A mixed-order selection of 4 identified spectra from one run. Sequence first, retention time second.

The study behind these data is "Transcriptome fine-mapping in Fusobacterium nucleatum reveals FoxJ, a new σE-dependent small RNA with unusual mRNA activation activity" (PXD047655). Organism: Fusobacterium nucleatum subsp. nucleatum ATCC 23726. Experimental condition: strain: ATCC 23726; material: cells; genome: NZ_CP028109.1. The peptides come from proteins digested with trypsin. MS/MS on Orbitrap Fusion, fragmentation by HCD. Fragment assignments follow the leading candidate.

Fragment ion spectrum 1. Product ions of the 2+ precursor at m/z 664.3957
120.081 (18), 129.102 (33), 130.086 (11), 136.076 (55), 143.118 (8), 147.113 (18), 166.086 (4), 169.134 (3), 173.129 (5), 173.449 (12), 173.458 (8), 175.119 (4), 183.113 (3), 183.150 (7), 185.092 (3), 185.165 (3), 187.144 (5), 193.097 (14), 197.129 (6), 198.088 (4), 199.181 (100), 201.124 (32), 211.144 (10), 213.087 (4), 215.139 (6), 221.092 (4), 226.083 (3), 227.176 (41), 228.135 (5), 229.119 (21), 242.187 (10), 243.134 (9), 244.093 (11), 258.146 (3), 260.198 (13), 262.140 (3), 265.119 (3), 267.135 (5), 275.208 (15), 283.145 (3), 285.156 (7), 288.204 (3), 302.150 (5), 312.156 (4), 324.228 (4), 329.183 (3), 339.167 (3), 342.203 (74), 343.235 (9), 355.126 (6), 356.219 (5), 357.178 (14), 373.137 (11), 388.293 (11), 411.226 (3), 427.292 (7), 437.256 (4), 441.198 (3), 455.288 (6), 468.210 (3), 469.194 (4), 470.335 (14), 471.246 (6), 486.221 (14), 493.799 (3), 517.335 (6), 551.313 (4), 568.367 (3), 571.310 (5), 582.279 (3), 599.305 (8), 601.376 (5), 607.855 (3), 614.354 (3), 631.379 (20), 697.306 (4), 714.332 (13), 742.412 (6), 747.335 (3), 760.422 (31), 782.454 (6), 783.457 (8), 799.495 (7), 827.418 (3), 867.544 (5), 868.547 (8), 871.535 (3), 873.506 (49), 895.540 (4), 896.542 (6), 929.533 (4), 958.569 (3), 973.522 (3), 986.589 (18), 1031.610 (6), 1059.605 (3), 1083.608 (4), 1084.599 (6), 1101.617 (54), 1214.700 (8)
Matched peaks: y1-H2O (129.102), y1-NH3 (130.086), y1 (147.113), a2 (199.181), internal-LD-CO (201.124), internal-LE-CO (215.139), internal-EN-H2O (226.083), b2 (227.176), internal-LD (229.119), internal-LK (242.187), internal-LE (243.134), internal-EN (244.093), y2 (275.208), internal-LEN-H2O (339.167), b3 (342.203), internal-ENE-H2O (355.126), internal-ILE (356.219), internal-LEN (357.178), internal-ENE (373.137), y3 (388.293), a4 (427.292), y7++ (437.256), b4 (455.288), internal-DILE (471.246), internal-LENE (486.221), y8++ (493.799), y4 (517.335), y9++ (551.313), b5 (568.367), y10++ (607.855), y5-NH3 (614.354), y5 (631.379), y6-H2O (742.412), y6 (760.422), y7 (873.506), y8 (986.589), y9-H2O (1083.608), y9-NH3 (1084.599), y9 (1101.617), y10 (1214.700)
Likeliest peptide: LLDILENELKK, 0.99
RT: 92.8 min

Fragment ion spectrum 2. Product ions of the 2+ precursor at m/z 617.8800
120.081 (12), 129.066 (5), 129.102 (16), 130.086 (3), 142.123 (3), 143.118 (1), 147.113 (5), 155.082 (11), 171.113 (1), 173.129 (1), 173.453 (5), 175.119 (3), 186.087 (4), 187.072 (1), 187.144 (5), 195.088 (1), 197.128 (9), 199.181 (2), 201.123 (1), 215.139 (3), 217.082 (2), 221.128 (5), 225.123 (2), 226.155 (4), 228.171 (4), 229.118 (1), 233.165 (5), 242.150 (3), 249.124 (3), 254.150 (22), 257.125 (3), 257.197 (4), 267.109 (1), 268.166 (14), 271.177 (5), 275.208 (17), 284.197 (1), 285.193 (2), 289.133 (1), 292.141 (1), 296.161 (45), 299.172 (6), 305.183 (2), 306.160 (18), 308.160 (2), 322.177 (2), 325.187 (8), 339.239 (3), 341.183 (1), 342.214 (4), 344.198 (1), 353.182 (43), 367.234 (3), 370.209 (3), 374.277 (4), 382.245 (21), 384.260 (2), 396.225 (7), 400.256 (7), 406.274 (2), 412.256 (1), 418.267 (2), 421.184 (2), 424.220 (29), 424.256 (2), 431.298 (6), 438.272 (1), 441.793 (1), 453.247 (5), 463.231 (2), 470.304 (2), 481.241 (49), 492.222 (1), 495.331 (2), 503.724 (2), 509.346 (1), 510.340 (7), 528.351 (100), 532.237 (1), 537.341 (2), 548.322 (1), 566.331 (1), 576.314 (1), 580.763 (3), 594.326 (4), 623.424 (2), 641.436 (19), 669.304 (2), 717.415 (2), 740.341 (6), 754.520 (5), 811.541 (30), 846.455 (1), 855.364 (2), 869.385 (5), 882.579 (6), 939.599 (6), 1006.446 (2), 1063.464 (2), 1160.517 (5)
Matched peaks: internal-AG (129.066), y1-H2O (129.102), y1-NH3 (130.086), internal-GL-CO (143.118), y1 (147.113), internal-PG (155.082), internal-GL (171.113), internal-GAG (186.087), a2 (197.128), b2 (225.123), internal-VK (228.171), internal-LAG (242.150), internal-PGV (254.150), internal-AGAG (257.125), y2-H2O (257.197), a3 (268.166), y2 (275.208), internal-GLI (284.197), internal-GVK (285.193), b3 (296.161), internal-GAGL (299.172), a4 (325.187), b4 (353.182), internal-IPGV (367.234), y3 (374.277), internal-PGVK (382.245), a5 (396.225), y8++ (406.274), b5 (424.220), y4 (431.298), y9++ (441.793), a6 (453.247), b6-H2O (463.231), y10++ (470.304), b6 (481.241), y5 (528.351), a7 (566.331), b7-H2O (576.314), b7 (594.326), y6 (641.436), y7 (754.520), y8 (811.541), y9 (882.579), y10 (939.599)
Likeliest peptide: (-17.03)-QLAGAGLIPGVKK, 0.99
Further peaks fit a co-eluting peptide: ITFIDTPGHEAFTDMR, charge 3, m/z 617.63; its peaks: y1 (175.119), b2 (215.139), y2 (306.160), y3 (421.184), y5 (669.304), y6 (740.341), y7 (869.385), y8 (1006.446), y9 (1063.464), y10 (1160.517)
RT: 87.2 min

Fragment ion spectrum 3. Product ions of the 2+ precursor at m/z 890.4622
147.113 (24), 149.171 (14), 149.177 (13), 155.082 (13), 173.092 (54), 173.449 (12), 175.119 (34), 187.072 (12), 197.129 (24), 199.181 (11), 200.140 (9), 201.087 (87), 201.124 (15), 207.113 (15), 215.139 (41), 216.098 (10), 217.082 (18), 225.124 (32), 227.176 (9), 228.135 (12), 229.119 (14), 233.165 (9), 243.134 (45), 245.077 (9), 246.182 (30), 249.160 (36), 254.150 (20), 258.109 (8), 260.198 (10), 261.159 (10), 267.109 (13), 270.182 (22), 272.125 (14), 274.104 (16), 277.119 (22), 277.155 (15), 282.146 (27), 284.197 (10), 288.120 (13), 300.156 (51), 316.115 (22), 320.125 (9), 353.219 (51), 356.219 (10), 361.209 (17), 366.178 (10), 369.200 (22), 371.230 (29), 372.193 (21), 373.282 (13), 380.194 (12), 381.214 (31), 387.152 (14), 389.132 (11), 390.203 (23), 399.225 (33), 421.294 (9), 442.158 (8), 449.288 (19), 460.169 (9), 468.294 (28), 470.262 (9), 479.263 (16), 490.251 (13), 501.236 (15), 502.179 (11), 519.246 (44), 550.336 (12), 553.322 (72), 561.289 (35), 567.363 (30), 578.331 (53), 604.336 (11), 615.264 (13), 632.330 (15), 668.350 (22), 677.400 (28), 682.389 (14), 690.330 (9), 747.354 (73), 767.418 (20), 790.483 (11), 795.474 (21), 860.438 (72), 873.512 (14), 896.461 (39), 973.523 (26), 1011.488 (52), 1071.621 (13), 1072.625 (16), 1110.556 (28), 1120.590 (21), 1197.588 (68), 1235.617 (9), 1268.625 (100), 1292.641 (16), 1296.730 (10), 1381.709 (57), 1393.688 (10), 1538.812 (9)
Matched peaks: y1 (175.119), a2 (215.139), b2-H2O (225.124), b2 (243.134), internal-IGV (270.182), b3-H2O (282.146), internal-VIA (284.197), b3 (300.156), y3 (369.200), a4 (371.230), b4-H2O (381.214), b4 (399.225), y5 (553.322), y6 (668.350), y7 (767.418), y8 (896.461), y9 (1011.488), y10 (1110.556), y11 (1197.588), y12 (1268.625), y13 (1381.709)
Likeliest peptide: EIGVIASVDEVDAIGHR, 0.99
Further peaks fit a co-eluting peptide: AEADTGDFILGEAEDVK, charge 2, m/z 890.42; its peaks: y1 (147.113), b2 (201.087), y2 (246.182), b3 (272.125), y3 (361.209), b4 (387.152), y4 (490.251), y5 (561.289), y6 (690.330), y7 (747.354), y8 (860.438), y9 (973.523), y10 (1120.590), y11 (1235.617), y12 (1292.641), y13 (1393.688)
RT: 91.9 min

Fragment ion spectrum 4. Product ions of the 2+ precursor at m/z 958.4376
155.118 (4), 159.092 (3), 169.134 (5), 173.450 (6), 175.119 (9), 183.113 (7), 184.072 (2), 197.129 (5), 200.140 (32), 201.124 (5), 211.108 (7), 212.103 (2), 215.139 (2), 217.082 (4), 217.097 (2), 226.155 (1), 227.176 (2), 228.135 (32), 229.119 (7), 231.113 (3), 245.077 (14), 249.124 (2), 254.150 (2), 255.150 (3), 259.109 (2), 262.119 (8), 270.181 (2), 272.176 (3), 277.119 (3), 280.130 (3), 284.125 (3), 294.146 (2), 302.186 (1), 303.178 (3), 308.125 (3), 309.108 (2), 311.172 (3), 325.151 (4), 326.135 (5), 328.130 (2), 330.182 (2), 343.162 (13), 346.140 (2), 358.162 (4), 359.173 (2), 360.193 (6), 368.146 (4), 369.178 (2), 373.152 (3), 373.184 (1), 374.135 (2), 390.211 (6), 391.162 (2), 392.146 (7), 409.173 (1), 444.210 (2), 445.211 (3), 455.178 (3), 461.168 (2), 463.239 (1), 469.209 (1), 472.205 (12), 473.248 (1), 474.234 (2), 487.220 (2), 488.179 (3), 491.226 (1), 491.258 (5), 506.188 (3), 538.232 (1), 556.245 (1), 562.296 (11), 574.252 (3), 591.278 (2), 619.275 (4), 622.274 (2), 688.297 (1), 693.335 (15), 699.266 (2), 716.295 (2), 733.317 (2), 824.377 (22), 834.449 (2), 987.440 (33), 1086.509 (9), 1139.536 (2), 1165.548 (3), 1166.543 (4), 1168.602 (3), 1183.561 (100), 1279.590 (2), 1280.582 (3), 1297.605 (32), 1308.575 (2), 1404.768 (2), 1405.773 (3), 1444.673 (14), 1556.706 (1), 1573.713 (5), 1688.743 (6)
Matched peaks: internal-PV-CO (169.134), y1 (175.119), internal-PV (197.129), a2 (200.140), internal-LD-CO (201.124), b2-NH3 (211.108), internal-NP (212.103), internal-DE-CO (217.082), b2 (228.135), internal-LD (229.119), internal-DE (245.077), internal-EF-CO (249.124), internal-EF-H2O (259.109), internal-FN (262.119), internal-EF (277.119), y3 (303.178), internal-NPV (311.172), b3-H2O (325.151), b3-NH3 (326.135), b3 (343.162), internal-LDE (358.162), internal-FNP (359.173), internal-PVY (360.193), internal-EFN-H2O (373.152), y4-NH3 (373.184), internal-DEF-H2O (374.135), y4 (390.211), internal-EFN (391.162), internal-DEF (392.146), a4 (444.210), b4-NH3 (455.178), b4 (472.205), y5-H2O (473.248), y5-NH3 (474.234), y5 (491.258), internal-DEFN (506.188), y6 (562.296), a5 (591.278), b5 (619.275), internal-PVYMM (622.274), y7 (693.335), b6-NH3 (716.295), b6 (733.317), y8 (824.377), y9 (987.440), y10 (1086.509), y11-H2O (1165.548), y11-NH3 (1166.543), y11 (1183.561), y12-H2O (1279.590), y12-NH3 (1280.582), y12 (1297.605), y13 (1444.673), y14 (1573.713), y15 (1688.743)
Likeliest peptide: NLDEFNPVYMMATSGAR, 0.99
RT: 111.6 min